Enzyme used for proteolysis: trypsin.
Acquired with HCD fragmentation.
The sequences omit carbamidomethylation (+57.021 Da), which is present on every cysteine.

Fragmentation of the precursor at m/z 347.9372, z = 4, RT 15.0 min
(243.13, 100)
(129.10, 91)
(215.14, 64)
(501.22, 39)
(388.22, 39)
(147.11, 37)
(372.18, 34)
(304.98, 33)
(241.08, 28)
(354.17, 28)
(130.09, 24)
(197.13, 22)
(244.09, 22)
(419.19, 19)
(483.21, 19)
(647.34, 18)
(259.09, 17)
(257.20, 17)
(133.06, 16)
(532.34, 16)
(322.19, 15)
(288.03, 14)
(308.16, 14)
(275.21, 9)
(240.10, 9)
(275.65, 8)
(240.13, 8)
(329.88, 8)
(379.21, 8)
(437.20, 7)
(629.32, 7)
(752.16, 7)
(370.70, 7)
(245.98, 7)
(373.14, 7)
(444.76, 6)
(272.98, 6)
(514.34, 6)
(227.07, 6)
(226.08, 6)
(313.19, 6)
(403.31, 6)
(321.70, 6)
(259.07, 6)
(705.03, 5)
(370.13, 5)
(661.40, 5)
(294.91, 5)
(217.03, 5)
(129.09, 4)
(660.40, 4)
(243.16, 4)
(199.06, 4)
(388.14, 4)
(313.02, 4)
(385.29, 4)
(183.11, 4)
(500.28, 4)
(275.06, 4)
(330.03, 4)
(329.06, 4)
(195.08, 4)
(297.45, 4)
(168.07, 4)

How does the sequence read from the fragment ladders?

The precursor's neutral mass is 1387.720 Da, given m/z 347.9372 and charge 4+.

Take water plus a proton (19.018) as the start and read the y series from the C-terminus:
y1 147.11: +128.09 = K
y2 275.21: +128.10 = K
y3 403.31: +128.10 = K
y4 532.34: +129.03 = E
y5 660.40: +128.06 = Q
Step from the final y ion to the whole peptide (MH+): 728.33 = a gap that this step does not resolve

In the b series, reading runs from the N-terminus and begins at a proton (1.007):
b2 243.13: +242.12 = a mass that would fit E + L/I, or K + N
b3 372.18: +129.05 = E
b4 501.22: +129.04 = E

Across the two ladders, b 501.22 to the complement of y 660.40: 228.11 = a mass that would fit D + L/I, or E + V

Sequence with mass gaps: <242.12>EE<228.11>QEKKK.

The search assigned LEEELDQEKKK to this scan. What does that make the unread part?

LE weighs 242.127, for the gap of 242.12.
LD weighs 228.111, for the gap of 228.11.
Whole peptide: calculated 1387.719 Da, measured 1387.720.

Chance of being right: 99%
Ions assigned: [(129.10, "y1-H2O"), (130.09, "y1-NH3"), (147.11, "y1"), (215.14, "a2"), (241.08, "int EE-H2O"), (243.13, "b2"), (244.09, "int DQ"), (257.20, "y2-H2O"), (259.09, "int EE"), (275.21, "y2"), (321.70, "y5-H2O 2+"), (322.19, "y5-NH3 2+"), (354.17, "b3-H2O"), (370.13, "int EEE-H2O"), (372.18, "b3"), (373.14, "int DQE"), (379.21, "y6-H2O 2+"), (385.29, "y3-H2O"), (388.14, "int EEE"), (388.22, "y6 2+"), (403.31, "y3"), (444.76, "y7 2+"), (483.21, "b4-H2O"), (500.28, "y8-H2O 2+"), (501.22, "b4"), (514.34, "y4-H2O"), (532.34, "y4"), (629.32, "y10-H2O 2+"), (660.40, "y5")]